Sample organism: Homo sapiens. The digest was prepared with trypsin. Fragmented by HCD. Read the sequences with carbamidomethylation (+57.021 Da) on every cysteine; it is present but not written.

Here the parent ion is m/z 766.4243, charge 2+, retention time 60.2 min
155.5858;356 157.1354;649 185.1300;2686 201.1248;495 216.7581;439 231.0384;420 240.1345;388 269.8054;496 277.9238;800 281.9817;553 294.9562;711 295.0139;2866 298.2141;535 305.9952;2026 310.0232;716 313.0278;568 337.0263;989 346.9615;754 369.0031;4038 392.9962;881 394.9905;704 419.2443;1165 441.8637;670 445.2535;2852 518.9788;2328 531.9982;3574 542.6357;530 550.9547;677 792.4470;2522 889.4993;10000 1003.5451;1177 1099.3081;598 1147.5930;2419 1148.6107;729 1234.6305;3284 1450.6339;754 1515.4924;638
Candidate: ALLSGSNPPYLPFR (confidence 0.99)
Mods: none; Theoretical neutral mass: 1530.8195 Da; Error: +9.5 ppm; Taxon: Homo sapiens; Order taken from the database: A1-L2, G5-S6, P9-L11, P12-R14
Peaks accounted for: a2 at 157.1354, b2 at 185.1300, internal-LS at 201.1248, b3 at 298.2141, y3 at 419.2443, y7^2 at 445.2535, y6 at 792.4470, y7 at 889.4993, y8 at 1003.5451, y10 at 1147.5930, y11 at 1234.6305